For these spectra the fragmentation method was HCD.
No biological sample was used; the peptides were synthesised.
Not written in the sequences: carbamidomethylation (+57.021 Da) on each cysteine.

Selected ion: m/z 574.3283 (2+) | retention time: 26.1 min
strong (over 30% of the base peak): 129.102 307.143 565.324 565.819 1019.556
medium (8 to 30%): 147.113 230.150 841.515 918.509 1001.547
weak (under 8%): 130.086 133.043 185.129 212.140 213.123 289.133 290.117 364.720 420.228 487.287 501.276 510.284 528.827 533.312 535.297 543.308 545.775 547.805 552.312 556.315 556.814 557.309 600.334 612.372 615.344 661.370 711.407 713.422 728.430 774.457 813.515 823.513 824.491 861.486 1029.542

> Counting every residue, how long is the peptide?
Number of residues: 10.

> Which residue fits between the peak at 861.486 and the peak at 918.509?
They sit 57.023 apart, and that matches glycine (G) (residue mass 57.021).

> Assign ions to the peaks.
147.113 y1 | 307.143 y2 | 420.228 y3 | 533.312 y4 | 661.370 y5 | 774.457 y6 | 861.486 y7 | 918.509 y8 | 1019.556 y9 | 510.284 y9 2+ | 230.150 b2 | 487.287 b5 | 615.344 b6 | 728.430 b7 | 364.720 b7 2+ | 841.515 b8 | 1001.547 b9 | 501.276 b9 2+ | 129.102 y1-H2O | 130.086 y1-NH3 | 289.133 y2-H2O | 290.117 y2-NH3 | 212.140 b2-H2O | 213.123 b2-NH3 | 711.407 b7-NH3 | 824.491 b8-NH3 | 813.515 a8 | 565.324 precursor-H2O 2+ | 565.819 precursor-NH3 2+ | 133.043 imm C(cam)

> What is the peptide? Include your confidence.
  KTGSLQLICK, 0.99

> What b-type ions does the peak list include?
b2, b5, b6, b7, b8 and b9.

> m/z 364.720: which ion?
Assignment for m/z 364.720: b7 2+, i.e. the first 7 residues (KTGSLQL), charge 2+.

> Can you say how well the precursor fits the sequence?
The calculated m/z equals 574.3288; accordingly, the error equals -0.9 ppm.

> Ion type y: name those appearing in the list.
y1, y2, y3, y4, y5, y6, y7, y8 and y9.